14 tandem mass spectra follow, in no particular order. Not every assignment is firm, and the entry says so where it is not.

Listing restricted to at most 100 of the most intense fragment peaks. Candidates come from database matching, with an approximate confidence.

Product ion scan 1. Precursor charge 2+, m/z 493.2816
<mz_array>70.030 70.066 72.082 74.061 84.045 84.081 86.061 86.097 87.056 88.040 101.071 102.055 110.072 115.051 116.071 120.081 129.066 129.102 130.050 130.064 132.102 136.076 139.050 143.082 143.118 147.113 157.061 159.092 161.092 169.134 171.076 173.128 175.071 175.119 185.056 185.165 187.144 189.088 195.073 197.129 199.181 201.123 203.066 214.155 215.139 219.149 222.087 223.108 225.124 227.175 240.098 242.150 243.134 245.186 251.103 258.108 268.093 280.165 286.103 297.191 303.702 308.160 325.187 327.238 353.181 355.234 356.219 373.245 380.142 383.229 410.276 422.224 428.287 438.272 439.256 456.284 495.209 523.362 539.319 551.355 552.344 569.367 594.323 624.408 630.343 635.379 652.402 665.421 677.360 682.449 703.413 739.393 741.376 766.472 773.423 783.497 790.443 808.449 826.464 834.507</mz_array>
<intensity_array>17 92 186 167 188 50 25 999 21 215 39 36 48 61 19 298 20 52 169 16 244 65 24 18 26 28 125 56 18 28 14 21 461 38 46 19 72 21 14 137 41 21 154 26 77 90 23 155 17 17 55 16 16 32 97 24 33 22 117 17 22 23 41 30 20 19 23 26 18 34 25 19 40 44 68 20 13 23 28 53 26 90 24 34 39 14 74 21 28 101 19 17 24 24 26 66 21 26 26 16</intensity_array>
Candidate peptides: {"QEIIEQLL": "outside chance"}
Matched peaks: 84.045 [imm(E-H2O)], 86.097 [imm(L/I)], 101.071 [a1], 102.055 [imm(E)], 132.102 [y1], 227.175 [y2-H2O], 240.098 [b2-H2O], 245.186 [y2], 258.108 [b2], 353.181 [b3-H2O], 355.234 [y3-H2O], 356.219 [y3-NH3], 373.245 [y3], 741.376 [b6]

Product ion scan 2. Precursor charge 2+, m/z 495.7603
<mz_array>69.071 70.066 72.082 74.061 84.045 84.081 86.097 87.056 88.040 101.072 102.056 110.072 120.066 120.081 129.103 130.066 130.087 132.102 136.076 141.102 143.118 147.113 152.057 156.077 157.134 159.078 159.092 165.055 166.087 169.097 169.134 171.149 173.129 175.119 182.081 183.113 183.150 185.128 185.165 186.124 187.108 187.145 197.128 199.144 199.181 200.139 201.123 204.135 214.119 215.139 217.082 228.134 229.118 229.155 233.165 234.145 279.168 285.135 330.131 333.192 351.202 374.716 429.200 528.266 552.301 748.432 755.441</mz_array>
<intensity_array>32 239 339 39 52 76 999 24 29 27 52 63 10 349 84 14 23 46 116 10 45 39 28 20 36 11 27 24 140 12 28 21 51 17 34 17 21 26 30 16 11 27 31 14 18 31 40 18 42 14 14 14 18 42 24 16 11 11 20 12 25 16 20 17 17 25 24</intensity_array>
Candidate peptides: not identified

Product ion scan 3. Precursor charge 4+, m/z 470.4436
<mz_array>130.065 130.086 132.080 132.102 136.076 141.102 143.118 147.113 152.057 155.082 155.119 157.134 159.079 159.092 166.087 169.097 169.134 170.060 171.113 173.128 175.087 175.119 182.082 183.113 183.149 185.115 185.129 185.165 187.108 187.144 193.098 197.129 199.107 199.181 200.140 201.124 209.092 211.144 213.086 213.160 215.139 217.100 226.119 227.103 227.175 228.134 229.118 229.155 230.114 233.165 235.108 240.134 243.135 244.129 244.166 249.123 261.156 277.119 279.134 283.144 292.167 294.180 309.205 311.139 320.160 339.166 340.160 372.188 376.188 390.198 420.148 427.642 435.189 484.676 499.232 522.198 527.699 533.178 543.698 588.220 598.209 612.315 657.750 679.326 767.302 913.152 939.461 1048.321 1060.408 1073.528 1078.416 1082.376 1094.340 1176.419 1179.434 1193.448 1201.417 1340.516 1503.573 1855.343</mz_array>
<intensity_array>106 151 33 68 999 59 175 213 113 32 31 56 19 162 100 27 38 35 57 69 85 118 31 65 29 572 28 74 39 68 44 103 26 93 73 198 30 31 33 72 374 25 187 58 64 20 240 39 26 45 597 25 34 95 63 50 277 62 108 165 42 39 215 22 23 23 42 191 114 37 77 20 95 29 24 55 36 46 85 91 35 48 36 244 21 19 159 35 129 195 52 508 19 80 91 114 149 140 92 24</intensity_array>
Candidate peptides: {"IDFYFDENPYFENK + a calcium ion in place of two protons (+37.947 Da) (site open)": "probable"}
Matched peaks: 130.086 [y1-NH3], 136.076 [imm(Y)], 147.113 [y1], 201.124 [a2], 229.118 [b2], 244.129 [y2-NH3], 261.156 [y2], 372.188 [y3-H2O], 376.188 [b3], 390.198 [y3], 588.220 [y9-H2O++], 1060.408 [y8-H2O], 1078.416 [y8], 1082.376 [b8], 1176.419 [y9-NH3], 1179.434 [b9], 1193.448 [y9], 1340.516 [y10], 1503.573 [y11]

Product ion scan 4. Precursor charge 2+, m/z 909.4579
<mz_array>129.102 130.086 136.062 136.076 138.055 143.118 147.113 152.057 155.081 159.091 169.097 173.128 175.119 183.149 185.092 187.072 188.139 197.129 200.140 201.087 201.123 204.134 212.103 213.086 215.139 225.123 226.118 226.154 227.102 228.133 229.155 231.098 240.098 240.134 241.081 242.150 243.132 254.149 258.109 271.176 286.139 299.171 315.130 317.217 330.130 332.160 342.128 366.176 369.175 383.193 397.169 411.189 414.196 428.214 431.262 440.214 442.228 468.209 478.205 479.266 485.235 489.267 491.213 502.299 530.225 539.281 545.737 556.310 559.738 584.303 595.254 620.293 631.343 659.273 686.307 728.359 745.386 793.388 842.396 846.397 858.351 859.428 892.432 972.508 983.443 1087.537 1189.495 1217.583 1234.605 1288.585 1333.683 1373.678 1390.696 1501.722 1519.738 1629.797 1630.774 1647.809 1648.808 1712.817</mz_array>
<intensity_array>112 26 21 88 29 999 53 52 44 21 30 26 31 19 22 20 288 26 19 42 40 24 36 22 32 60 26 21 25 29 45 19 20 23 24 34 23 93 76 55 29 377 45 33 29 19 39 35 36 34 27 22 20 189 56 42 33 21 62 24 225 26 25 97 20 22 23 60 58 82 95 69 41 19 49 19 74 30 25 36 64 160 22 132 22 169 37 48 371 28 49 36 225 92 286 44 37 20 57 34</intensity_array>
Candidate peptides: {"[+57.0215]-IQEGVFDINNEANGIK": "favoured"}
Matched peaks: 129.102 [y1-H2O], 130.086 [y1-NH3], 143.118 [a1], 147.113 [y1], 187.072 [int EG], 200.140 [int IN-CO], 201.087 [int EA], 228.133 [int IN], 240.098 [int QE-H2O], 258.109 [int QE], 271.176 [a2], 286.139 [int EGV], 299.171 [b2], 315.130 [int QEG], 317.217 [y3], 411.189 [b3-NH3], 414.196 [int QEGV], 428.214 [b3], 431.262 [y4], 468.209 [b4-NH3], 485.235 [b4], 502.299 [y5], 556.310 [a5], 584.303 [b5], 631.343 [y6], 728.359 [y7-NH3], 745.386 [y7], 842.396 [y8-NH3], 846.397 [b7], 859.428 [y8], 972.508 [y9], 1087.537 [y10], 1217.583 [y11-NH3], 1234.605 [y11], 1333.683 [y12], 1373.678 [y13-NH3], 1390.696 [y13], 1519.738 [y14], 1629.797 [y15-H2O], 1630.774 [y15-NH3], 1647.809 [y15]

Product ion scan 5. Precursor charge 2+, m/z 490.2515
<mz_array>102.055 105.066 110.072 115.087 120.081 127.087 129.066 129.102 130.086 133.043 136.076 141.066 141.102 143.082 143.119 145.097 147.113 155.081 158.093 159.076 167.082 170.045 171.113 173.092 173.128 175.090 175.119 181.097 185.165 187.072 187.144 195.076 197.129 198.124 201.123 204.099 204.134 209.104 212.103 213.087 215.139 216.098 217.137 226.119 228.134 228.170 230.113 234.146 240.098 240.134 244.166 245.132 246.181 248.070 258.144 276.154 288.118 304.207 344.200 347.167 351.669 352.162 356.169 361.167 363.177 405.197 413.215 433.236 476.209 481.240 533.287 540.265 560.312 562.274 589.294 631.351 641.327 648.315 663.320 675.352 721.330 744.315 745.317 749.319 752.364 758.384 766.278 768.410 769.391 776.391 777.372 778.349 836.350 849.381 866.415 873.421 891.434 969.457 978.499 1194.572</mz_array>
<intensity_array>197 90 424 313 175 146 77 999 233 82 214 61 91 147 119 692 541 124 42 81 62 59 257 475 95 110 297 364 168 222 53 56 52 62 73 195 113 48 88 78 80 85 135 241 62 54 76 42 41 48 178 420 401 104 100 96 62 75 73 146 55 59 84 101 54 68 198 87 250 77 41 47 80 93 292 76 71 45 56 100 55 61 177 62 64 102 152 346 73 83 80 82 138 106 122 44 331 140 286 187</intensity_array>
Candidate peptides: {"IGPQHAATNA": "favoured"}
Matched peaks: 110.072 [imm(H)], 143.119 [a2], 171.113 [b2], 187.072 [y2-NH3], 204.099 [y2], 258.144 [b5-H2O++], 288.118 [y3-NH3], 405.197 [y8++], 481.240 [parent-H2O++], 533.287 [b5], 675.352 [b7], 758.384 [b8-H2O], 776.391 [b8], 849.381 [y9-NH3], 866.415 [y9], 873.421 [b9-NH3]

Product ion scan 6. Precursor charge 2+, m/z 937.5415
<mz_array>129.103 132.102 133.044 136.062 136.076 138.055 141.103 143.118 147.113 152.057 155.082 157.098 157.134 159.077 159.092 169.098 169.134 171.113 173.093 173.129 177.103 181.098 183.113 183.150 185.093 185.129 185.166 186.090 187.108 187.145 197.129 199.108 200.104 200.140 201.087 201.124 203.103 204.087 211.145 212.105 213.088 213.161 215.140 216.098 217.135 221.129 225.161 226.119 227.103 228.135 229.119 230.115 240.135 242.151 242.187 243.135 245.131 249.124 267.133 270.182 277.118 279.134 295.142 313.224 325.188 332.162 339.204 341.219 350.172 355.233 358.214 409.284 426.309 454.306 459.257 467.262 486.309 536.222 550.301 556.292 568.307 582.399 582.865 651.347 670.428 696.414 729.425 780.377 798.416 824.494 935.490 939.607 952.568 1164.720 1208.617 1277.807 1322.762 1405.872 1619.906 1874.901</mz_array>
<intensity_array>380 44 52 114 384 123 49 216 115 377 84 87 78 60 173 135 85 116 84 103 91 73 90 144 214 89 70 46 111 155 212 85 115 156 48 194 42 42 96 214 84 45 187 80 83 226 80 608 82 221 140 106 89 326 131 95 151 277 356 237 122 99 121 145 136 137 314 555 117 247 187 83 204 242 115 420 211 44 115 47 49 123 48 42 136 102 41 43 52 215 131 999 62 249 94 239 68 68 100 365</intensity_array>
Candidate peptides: {"VGIALKPFLPQLQTTFT": "secure"}
Mass error: -1.5 ppm; From protein: Stalled ribosome sensor GCN1 (Gcn1, E9PVA8); Residues the ladder does not order: V1-G2, P7-L9, P10-Q11, F16-T17
Matched peaks: 129.103 [a2], 157.098 [b2], 242.151 [int GIA], 242.187 [a3], 249.124 [y2-H2O], 267.133 [y2], 270.182 [b3], 313.224 [a4], 339.204 [int LPQ], 341.219 [b4], 350.172 [y3-H2O], 355.233 [int GIAL], 358.214 [int PFL], 426.309 [a5], 454.306 [b5], 467.262 [int PQLQ], 486.309 [int LKPF], 568.307 [int PQLQT], 582.399 [b6], 582.865 [b11++], 696.414 [int PFLPQL], 935.490 [y8], 939.607 [b9], 1164.720 [b11], 1277.807 [b12], 1405.872 [b13]

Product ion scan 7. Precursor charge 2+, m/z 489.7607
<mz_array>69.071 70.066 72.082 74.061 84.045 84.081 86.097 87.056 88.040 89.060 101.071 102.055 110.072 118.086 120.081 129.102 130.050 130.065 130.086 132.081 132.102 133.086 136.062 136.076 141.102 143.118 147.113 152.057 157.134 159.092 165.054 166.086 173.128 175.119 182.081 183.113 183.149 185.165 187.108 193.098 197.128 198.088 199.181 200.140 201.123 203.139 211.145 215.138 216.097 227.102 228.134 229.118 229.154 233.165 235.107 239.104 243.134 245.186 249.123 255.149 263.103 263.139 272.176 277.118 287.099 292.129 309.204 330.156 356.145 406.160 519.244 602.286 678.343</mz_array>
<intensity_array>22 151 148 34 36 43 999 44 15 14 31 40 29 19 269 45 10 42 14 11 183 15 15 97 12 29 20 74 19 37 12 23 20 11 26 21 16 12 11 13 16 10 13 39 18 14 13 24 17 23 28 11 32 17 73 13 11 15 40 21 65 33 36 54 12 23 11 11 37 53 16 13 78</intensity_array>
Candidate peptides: {"FEELTNLI": "uncertain"}
Matched peaks: 74.061 [imm(T)], 84.045 [imm(E-H2O)], 86.097 [imm(L/I)], 87.056 [imm(N)], 102.055 [imm(E)], 120.081 [imm(F)], 132.102 [y1], 197.128 [int LT-H2O], 198.088 [int TN-H2O], 200.140 [int NL-CO], 215.138 [int LT], 216.097 [int TN], 228.134 [int NL], 243.134 [int EL], 245.186 [y2], 249.123 [a2], 277.118 [b2], 406.160 [b3], 519.244 [b4], 602.286 [b5-H2O]

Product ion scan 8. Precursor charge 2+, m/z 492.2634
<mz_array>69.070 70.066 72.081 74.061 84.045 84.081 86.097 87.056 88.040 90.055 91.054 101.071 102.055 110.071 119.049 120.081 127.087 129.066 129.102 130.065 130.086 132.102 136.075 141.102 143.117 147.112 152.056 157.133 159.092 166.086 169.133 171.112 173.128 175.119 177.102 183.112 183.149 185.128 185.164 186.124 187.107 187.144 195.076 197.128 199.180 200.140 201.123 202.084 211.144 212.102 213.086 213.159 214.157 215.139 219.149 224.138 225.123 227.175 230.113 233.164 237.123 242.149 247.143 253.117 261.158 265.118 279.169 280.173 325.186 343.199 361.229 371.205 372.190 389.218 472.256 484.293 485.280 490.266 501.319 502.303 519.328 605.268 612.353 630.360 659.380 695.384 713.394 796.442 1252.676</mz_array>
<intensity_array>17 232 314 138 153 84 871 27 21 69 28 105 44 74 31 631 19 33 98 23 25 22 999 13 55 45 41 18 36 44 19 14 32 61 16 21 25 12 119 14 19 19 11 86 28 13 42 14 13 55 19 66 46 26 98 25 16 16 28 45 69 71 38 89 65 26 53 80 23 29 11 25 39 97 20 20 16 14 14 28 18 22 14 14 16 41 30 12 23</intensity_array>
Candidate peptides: {"QLFLQTYA": "probable"}
Mass error: -0.1 ppm; From protein: Coatomer subunit alpha (Copa, Q8CIE6); Residues the ladder does not order: Q1-L2
Matched peaks: 74.061 [imm(T)], 84.045 [imm(Q-NH3)], 86.097 [imm(L/I)], 90.055 [y1], 101.071 [a1], 120.081 [imm(F)], 136.075 [imm(Y)], 212.102 [int QT-H2O], 214.157 [a2], 224.138 [b2-H2O], 225.123 [b2-NH3], 230.113 [int QT], 233.164 [int LF-CO], 237.123 [int TY-CO], 242.149 [b2], 253.117 [y2], 261.158 [int LF], 265.118 [int TY], 325.186 [int LQT-H2O], 343.199 [int LQT], 371.205 [b3-H2O], 372.190 [b3-NH3], 389.218 [b3], 484.293 [b4-H2O], 485.280 [b4-NH3], 490.266 [int FLQT], 502.303 [b4], 612.353 [b5-H2O], 630.360 [b5], 713.394 [b6-H2O]

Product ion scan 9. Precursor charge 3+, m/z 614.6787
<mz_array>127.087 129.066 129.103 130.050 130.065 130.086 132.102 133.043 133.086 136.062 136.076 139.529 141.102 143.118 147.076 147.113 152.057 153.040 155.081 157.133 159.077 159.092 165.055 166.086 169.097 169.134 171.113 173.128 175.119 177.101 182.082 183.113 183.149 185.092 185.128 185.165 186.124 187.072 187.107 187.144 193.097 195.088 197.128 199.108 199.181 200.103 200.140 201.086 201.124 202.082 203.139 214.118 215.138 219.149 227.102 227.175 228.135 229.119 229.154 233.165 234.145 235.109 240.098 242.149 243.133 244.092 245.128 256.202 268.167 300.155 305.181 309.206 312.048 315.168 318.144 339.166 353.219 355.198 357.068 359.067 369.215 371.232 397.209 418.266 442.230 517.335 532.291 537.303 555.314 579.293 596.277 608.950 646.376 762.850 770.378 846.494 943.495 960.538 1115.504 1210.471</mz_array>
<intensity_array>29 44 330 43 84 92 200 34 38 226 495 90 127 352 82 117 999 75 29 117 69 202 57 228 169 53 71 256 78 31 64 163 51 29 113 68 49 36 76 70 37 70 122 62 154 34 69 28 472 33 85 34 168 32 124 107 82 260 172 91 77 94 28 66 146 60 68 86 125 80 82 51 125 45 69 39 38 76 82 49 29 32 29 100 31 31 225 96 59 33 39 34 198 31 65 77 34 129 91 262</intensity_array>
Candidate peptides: {"VEPAVSSIVNSIQ[+0.9840]VLASK": "secure"}
Mass error: -0.2 ppm; From protein: Ribosome-binding protein 1 (Rrbp1, Q99PL5); Residues the ladder does not order: V1-E2, P3-A4, V5-V9, S11-I12
Matched peaks: 129.103 [y1-H2O], 130.086 [y1-NH3], 147.113 [y1], 201.124 [a2], 229.119 [b2], 234.145 [y2], 305.181 [y3], 369.215 [a4], 371.232 [y7-H2O++], 397.209 [b4], 418.266 [y4], 517.335 [y5], 646.376 [y6], 846.494 [y8], 960.538 [y9]

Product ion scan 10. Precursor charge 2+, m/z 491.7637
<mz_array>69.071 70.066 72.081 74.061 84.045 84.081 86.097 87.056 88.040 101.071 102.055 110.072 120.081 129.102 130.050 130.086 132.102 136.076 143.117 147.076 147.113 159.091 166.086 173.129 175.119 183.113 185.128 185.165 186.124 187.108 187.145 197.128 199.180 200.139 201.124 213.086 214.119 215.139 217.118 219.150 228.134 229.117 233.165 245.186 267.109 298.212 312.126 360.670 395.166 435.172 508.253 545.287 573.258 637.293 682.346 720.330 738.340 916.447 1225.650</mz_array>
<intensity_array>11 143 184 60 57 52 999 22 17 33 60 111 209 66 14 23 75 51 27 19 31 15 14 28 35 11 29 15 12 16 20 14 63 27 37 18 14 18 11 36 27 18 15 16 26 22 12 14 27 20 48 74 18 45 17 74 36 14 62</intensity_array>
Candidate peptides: {"HEGALETLL": "probable"}
Mass error: -0.3 ppm; From protein: Programmed cell death 6-interacting protein (Pdcd6ip, Q9WU78); Residues the ladder does not order: H1-E2, G3-A4
Matched peaks: 74.061 [imm(T)], 84.045 [imm(E-H2O)], 86.097 [imm(L/I)], 102.055 [imm(E)], 110.072 [imm(H)], 132.102 [y1], 185.128 [int AL], 187.145 [int TL-CO], 197.128 [int TL-H2O], 215.139 [int TL], 245.186 [y2], 267.109 [b2], 360.670 [b7-H2O++], 395.166 [b4], 508.253 [b5], 637.293 [b6], 720.330 [b7-H2O], 738.340 [b7]

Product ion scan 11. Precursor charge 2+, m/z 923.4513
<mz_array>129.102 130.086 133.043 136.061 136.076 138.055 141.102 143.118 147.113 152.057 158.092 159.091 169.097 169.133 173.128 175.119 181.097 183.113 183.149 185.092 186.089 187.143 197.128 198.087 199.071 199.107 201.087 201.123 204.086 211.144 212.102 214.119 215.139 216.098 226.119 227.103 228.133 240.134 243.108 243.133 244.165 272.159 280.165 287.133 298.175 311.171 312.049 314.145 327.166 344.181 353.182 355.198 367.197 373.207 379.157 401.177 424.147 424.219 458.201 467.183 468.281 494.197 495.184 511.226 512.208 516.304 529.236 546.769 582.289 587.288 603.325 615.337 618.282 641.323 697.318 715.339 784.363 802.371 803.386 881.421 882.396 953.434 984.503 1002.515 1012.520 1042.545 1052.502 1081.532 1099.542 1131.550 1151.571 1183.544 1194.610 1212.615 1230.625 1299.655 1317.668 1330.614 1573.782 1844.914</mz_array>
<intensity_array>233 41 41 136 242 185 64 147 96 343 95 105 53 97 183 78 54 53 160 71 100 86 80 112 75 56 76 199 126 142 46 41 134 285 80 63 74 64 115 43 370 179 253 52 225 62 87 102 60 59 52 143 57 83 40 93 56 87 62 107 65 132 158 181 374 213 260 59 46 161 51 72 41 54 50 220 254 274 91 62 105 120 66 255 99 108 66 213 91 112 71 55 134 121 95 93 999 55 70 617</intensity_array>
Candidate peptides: {"NTNAGAPPGTAYQSPLSLS": "probable"}
Mass error: -1.3 ppm; From protein: 2-oxoglutarate dehydrogenase complex component E1 (Ogdh, Q60597); Residues the ladder does not order: N1-T2, N3-A4, P7-T10, A11-Q13, P15-S19
Matched peaks: 136.076 [imm(Y)], 198.087 [b2-H2O], 199.071 [b2-NH3], 201.123 [y2-H2O], 216.098 [b2], 226.119 [int GAP], 243.108 [int NAG], 280.165 [int SPL-H2O], 287.133 [int TNA], 298.175 [int SPL], 314.145 [int NAGA], 327.166 [int PGTA], 353.182 [int PPGT], 401.177 [b4], 424.219 [int PPGTA], 458.201 [b5], 511.226 [b6-H2O], 512.208 [b6-NH3], 516.304 [y5], 529.236 [b6], 603.325 [y6], 881.421 [b10], 1299.655 [y13-H2O], 1317.668 [y13], 1330.614 [b14]

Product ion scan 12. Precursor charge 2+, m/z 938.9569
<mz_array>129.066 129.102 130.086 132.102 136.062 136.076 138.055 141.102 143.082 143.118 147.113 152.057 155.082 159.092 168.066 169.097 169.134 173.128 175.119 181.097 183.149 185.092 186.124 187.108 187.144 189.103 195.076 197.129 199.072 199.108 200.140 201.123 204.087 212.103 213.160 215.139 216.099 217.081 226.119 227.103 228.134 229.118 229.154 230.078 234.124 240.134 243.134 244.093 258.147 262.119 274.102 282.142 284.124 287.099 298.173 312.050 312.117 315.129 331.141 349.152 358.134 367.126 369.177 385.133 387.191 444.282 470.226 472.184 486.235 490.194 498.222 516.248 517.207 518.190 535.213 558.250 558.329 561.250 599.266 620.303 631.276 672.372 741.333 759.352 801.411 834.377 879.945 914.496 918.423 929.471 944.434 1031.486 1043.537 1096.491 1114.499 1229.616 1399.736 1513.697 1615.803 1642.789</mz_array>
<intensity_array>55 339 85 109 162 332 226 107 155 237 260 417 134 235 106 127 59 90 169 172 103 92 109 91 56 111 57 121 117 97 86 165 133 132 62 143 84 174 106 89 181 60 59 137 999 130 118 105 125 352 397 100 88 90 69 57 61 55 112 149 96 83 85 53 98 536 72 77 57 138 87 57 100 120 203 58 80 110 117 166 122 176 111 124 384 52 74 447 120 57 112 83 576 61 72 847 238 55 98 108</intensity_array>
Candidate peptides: {"[+57.0215]-GFSEGLWEIENNPTVK": "outside chance"}
Matched peaks: 129.102 [y1-H2O], 130.086 [y1-NH3], 147.113 [y1], 159.092 [imm(W)], 229.154 [y2-NH3], 234.124 [a2], 262.119 [b2], 274.102 [int SEG], 331.141 [b3-H2O], 349.152 [b3], 358.134 [int ENN], 387.191 [int SEGL], 444.282 [y4], 486.235 [int EGLW], 517.207 [b5-H2O], 535.213 [b5], 558.329 [y5], 672.372 [y6], 801.411 [y7], 834.377 [b7], 914.496 [y8], 1043.537 [y9], 1229.616 [y10], 1399.736 [y12], 1615.803 [y14]

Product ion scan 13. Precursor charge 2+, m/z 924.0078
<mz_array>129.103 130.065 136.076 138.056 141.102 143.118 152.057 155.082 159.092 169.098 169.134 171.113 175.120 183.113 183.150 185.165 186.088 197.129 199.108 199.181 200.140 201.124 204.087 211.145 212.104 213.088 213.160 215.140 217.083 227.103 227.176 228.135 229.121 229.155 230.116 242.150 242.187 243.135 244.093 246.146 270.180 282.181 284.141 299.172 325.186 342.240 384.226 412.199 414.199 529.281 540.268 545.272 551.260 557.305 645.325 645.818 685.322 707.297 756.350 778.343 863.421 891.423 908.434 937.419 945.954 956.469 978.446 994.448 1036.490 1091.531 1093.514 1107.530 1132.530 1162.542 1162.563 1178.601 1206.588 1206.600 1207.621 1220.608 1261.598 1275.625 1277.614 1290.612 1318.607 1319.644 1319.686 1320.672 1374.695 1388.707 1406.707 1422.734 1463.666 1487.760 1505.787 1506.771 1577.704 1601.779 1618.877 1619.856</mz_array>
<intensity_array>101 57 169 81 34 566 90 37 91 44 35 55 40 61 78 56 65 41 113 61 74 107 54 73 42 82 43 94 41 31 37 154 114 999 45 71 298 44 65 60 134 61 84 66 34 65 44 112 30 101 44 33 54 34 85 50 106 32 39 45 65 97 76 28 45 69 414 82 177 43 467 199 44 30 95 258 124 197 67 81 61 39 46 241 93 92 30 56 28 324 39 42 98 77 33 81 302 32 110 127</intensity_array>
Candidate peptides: {"VPHSVDC[+57.0215]LQGILSVIPL": "secure"}
Mass error: -0.7 ppm; From protein: Glutamine--fructose-6-phosphate aminotransferase [isomerizing] 1 (Gfpt1, P47856); Residues the ladder does not order: V1-P2, H3-L8, P16-L17
Matched peaks: 169.134 [a2], 197.129 [b2], 211.145 [y2-H2O], 229.155 [y2], 299.172 [int LQG], 342.240 [y3], 908.434 [b8], 1036.490 [b9], 1093.514 [b10], 1178.601 [a11], 1206.588 [b11], 1319.686 [b12], 1388.707 [b13-H2O], 1406.707 [b13], 1487.760 [b14-H2O], 1505.787 [b14], 1618.877 [b15]

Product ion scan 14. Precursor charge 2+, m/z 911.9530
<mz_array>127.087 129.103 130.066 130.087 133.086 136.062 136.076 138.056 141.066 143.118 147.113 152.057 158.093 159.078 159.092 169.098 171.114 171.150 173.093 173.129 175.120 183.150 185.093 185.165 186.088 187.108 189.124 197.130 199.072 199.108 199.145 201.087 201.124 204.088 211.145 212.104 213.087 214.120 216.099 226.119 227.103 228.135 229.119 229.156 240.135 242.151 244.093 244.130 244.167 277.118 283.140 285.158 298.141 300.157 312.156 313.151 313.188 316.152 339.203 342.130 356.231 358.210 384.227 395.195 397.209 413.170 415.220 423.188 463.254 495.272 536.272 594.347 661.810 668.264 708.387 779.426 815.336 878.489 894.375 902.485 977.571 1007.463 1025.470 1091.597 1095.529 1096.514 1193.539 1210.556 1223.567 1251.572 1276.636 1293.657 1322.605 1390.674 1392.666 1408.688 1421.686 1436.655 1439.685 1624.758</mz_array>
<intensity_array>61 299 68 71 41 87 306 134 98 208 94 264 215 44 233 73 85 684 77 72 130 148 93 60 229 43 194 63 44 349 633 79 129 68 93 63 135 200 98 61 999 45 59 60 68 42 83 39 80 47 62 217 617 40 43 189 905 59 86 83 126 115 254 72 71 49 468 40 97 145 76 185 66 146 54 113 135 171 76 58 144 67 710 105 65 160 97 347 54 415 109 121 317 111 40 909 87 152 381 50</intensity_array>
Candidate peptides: {"VVNAPIFHVNSDDPEAV": "secure"}
Mass error: +0.9 ppm; From protein: 2-oxoglutarate dehydrogenase complex component E1 (Ogdh, Q60597); Residues the ladder does not order: P5-H8, V9-N10, S11-D12, P14-E15, A16-V17
Matched peaks: 171.114 [y2-H2O], 171.150 [a2], 189.124 [y2], 199.145 [b2], 283.140 [int NAP], 285.158 [int VNA], 298.141 [int PEA], 300.157 [y3-H2O], 313.188 [b3], 342.130 [int DPE], 356.231 [a4], 384.227 [b4], 397.209 [y4-H2O], 413.170 [int DPEA], 415.220 [y4], 495.272 [int PIFH], 708.387 [int PIFHVN], 878.489 [b8], 1091.597 [b10], 1276.636 [b12-NH3], 1293.657 [b12], 1390.674 [b13-H2O], 1408.688 [b13], 1421.686 [y13-H2O], 1439.685 [y13], 1624.758 [y15]

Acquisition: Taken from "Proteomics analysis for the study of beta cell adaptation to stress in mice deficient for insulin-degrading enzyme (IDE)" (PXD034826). Species: Mus musculus. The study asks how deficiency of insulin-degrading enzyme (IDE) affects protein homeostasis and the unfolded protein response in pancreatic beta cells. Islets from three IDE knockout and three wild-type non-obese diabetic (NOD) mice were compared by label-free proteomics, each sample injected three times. The enzyme used for digestion was trypsin. The spectra were recorded on timsTOF. Fragments with a clear isotope pattern were recalculated as singly charged ions.